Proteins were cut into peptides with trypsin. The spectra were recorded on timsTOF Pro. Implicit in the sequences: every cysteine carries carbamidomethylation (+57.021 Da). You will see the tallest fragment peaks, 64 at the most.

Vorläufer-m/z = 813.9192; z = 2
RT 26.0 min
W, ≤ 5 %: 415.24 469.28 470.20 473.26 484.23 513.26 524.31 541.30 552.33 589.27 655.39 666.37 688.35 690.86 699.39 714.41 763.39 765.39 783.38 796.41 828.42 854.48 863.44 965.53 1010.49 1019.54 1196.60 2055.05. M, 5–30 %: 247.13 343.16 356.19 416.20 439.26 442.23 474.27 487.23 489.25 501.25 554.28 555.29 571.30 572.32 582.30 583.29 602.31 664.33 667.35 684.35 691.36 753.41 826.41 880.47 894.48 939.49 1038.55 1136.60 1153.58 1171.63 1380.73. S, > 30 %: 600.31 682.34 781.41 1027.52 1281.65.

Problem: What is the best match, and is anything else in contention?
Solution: VMGQALPELVDQVVE
P(correct): 0.99

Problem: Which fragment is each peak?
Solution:
y2 +VE	247.13
y4 +QV	474.27
y5 +D	589.27
y6 +V	688.35
y9 +PEL	1027.52
b4	416.20
b5 +A	487.23
b6 +L	600.31
b8 +PE	826.41
b9 +L	939.49
b10 +V	1038.55
b11 +D	1153.58
b12 +Q	1281.65
b13 +V	1380.73
y9-17	1010.49
b5-17	470.20
b6-18	582.30
b6-17	583.29
a6	572.32
int VDQ	343.16
int VDQV	442.23
int PELVD	554.28
int PELVDQ	682.34

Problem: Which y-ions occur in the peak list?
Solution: y2, y4, y5, y6 and y9.

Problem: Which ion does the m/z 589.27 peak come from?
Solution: The signal at m/z 589.27 is annotated y5: the last 5 residues (DQVVE), charge 1+.

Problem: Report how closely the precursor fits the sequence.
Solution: We calculate m/z 813.9240, so the error is -5.9 ppm.

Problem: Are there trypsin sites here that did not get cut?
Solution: No.